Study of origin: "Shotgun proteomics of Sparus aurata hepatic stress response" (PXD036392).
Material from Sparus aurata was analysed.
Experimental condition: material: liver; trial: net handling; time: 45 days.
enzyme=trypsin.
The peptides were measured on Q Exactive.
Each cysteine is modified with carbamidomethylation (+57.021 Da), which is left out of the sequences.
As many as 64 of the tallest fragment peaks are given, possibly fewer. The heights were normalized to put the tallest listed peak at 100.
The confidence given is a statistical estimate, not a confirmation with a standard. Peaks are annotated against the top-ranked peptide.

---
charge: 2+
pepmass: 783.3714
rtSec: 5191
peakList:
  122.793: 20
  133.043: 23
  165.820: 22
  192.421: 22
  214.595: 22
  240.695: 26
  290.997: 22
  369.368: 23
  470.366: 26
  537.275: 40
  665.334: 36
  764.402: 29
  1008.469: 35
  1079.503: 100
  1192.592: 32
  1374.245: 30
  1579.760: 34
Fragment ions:
537.28	y5+
665.33	y6+ +Q
764.40	y7+ +V
1008.47	y9+ +DE
1079.50	y10+ +A
1192.59	y11+ +I
133.04	imm C(cam)
Possible peptides:
* GGVCIADEVQTGFGR | 0.90
PTMs: only the fixed ones
Molecular formula: C65H104N20O23S
Calculated monoisotopic mass: 1564.7304 Da
Precursor error: -1.4 ppm
Cleavages seen: 6 of 14
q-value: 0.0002
Protein: Alanine--glyoxylate aminotransferase 2, mitochondrial (AGXT2, A0A671W0J8)
Residues: 323-337
Protein's organism: Sparus aurata
Neutral mass: 1564.728 Da
Stretches of unproven order: G1-C4, D7-E8, T11-R15